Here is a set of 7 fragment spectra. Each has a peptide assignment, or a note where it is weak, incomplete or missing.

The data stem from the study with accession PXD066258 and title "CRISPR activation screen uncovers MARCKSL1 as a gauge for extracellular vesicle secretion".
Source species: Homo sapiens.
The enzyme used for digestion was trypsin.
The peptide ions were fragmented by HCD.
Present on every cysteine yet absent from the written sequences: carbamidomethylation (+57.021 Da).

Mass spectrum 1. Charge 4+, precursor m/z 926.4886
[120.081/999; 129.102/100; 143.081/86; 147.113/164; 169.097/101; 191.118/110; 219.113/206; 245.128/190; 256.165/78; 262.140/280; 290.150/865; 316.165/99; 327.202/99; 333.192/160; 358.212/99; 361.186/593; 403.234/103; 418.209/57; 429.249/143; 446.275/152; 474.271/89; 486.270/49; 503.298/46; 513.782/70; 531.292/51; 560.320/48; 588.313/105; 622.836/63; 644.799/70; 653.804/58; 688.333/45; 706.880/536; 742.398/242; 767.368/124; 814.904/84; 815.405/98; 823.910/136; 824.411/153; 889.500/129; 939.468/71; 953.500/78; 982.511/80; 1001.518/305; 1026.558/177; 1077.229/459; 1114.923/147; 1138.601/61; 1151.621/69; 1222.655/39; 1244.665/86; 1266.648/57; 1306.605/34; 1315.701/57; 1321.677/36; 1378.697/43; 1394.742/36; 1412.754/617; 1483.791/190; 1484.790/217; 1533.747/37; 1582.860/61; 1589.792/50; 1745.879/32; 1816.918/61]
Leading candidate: no reliable match
Neutral mass: 3701.925 Da

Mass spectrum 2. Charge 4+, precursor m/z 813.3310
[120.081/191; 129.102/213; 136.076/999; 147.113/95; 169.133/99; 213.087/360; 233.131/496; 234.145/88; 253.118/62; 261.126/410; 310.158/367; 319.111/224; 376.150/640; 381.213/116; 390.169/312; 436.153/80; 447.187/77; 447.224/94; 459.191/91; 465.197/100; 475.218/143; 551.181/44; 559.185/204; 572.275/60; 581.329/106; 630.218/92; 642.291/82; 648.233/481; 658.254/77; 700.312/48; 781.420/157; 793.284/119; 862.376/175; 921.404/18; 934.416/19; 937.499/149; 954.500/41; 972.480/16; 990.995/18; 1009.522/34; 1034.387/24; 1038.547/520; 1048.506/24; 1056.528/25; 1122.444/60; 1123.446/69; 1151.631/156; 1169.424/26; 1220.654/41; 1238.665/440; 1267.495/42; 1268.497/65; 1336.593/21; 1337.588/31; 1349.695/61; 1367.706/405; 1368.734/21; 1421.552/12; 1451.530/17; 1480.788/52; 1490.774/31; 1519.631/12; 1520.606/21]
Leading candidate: none found
Neutral mass: 3249.295 Da

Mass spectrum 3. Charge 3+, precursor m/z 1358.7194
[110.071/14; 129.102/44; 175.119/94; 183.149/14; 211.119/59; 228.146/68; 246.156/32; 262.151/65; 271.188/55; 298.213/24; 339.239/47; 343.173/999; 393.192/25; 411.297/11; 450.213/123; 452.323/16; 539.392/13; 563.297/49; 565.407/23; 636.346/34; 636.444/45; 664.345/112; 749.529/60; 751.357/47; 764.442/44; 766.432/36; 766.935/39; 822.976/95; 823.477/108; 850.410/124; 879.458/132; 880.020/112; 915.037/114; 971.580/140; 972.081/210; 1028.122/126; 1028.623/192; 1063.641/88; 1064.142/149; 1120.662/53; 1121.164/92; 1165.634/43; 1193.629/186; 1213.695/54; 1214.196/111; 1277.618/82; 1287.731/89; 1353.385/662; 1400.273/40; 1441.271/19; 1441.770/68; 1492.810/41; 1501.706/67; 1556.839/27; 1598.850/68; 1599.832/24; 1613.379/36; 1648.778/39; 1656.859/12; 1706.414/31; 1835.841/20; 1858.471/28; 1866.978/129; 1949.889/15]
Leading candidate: not identified
Neutral mass: 4073.136 Da

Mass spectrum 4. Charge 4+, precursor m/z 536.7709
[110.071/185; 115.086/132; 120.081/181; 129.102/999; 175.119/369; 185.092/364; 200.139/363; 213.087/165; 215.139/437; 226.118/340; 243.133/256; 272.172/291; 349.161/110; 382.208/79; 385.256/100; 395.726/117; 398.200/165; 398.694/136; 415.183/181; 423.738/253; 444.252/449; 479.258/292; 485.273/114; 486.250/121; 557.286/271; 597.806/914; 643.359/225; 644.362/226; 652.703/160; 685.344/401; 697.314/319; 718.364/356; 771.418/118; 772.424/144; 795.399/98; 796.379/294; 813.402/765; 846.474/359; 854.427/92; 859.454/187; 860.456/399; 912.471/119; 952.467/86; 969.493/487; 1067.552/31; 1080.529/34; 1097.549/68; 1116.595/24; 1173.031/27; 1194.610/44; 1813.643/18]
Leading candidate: unknown
Neutral mass: 2143.054 Da

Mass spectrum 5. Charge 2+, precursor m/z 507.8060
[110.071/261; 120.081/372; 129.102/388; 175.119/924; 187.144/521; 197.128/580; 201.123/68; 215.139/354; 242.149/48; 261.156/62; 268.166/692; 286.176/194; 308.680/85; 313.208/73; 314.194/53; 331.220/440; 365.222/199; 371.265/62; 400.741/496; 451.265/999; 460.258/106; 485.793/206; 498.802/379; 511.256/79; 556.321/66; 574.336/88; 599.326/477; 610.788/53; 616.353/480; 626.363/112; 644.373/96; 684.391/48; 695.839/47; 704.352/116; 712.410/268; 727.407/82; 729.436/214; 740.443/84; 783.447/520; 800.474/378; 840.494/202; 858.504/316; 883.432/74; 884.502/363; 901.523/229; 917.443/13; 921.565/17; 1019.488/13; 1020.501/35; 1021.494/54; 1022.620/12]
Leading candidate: unknown
Neutral mass: 1013.597 Da

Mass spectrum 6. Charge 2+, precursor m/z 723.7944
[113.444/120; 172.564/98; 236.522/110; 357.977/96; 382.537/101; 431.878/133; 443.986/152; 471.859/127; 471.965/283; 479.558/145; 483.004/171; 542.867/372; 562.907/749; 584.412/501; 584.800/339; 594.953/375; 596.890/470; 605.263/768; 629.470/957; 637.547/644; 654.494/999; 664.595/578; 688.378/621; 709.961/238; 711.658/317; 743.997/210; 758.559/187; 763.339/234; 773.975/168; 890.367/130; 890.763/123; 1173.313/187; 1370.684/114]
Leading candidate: no peptide assigned
Neutral mass: 1445.574 Da

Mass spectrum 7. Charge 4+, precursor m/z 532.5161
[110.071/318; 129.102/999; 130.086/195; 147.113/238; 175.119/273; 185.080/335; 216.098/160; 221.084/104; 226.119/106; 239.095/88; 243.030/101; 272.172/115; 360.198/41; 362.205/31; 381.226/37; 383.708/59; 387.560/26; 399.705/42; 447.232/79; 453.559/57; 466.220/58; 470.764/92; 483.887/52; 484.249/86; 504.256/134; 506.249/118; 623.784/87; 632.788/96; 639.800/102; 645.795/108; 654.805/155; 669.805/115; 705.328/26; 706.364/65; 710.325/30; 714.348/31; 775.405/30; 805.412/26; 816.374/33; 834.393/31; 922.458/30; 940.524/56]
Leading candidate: no confident match
Neutral mass: 2126.035 Da